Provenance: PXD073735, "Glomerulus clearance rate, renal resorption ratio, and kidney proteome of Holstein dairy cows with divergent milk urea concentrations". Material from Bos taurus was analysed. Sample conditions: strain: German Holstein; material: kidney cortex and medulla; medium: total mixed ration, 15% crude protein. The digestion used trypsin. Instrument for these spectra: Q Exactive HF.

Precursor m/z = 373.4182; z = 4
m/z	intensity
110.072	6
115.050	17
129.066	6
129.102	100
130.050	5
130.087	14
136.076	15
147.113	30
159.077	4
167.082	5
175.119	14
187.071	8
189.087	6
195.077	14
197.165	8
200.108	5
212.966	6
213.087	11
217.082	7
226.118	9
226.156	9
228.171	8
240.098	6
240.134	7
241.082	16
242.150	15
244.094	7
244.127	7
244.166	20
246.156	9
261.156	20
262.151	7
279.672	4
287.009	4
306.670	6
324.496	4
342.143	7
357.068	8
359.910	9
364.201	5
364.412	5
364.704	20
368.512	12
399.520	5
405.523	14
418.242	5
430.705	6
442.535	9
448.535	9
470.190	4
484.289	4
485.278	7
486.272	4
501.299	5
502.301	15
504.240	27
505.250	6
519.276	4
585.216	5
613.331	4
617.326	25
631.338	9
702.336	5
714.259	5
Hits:
1) EEEDKDDEEKPK | high
Modified residues: none | Formula: C60H95N15O29 | Calculated monoisotopic mass: 1489.6420 Da | Error: +1.1 ppm | Explained intensity: 34% | Cleavages seen: 5 of 11 | Source protein: Heat shock protein HSP 90-beta (HSP90AB1, Q76LV1) | Location: 238-249 | Protein's organism: Bos taurus | Neutral mass: 1489.644 Da
Interpreted peaks:
129.102  y1-H2O
130.087  y1-NH3
147.113  y1
226.156  y2-H2O
241.082  b2-H2O
242.150  y4-H2O++
244.166  y2
306.670  y5-H2O++
368.512  y9+++
430.705  y7++
501.299  y4